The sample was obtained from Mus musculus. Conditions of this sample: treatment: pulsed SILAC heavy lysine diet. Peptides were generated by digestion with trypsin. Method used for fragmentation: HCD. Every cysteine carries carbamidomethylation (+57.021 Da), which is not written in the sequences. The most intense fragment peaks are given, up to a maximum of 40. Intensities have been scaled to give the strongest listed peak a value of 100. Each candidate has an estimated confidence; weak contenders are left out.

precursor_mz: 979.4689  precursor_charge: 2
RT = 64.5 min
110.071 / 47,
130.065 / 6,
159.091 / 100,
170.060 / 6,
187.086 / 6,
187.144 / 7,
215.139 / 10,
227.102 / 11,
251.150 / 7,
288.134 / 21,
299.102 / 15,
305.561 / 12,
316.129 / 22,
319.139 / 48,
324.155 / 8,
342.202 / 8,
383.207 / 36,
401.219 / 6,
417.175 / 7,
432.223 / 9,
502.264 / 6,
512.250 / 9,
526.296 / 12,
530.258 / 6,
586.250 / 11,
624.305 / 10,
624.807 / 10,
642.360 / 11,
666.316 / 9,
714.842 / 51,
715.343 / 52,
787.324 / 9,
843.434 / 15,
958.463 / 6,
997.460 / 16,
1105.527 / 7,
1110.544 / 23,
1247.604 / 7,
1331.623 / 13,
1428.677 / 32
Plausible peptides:
1) LTWEPPEFDGGSPILHY	very strong
Calculated mass: 1956.9258 Da; Mass error: -1.3 ppm; Matched intensity: 80%; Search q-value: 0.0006; Source protein: Titin (Ttn, A2ASS6); Protein positions: 16287-16303; Protein's organism: Mus musculus; Peptide ends: one end was not made by the enzyme
Labelled peaks:
mz,ion
110.071,imm H
159.091,imm W
187.144,a2+
215.139,b2+
227.102,internal EP
251.150,internal LH
288.134,internal TW
316.129,internal WE
319.139,y2+
324.155,internal EPP
383.207,b3-H2O+
401.219,b3+
417.175,internal TWE
432.223,y3+
502.264,a4+
512.250,b4-H2O+
530.258,b4+
586.250,internal PPEFD
642.360,y5+
666.316,y12++
714.842,y13++
715.343,y13++ 13C
843.434,y8+
958.463,y9+
1105.527,y10+
1331.623,y12+
1428.677,y13+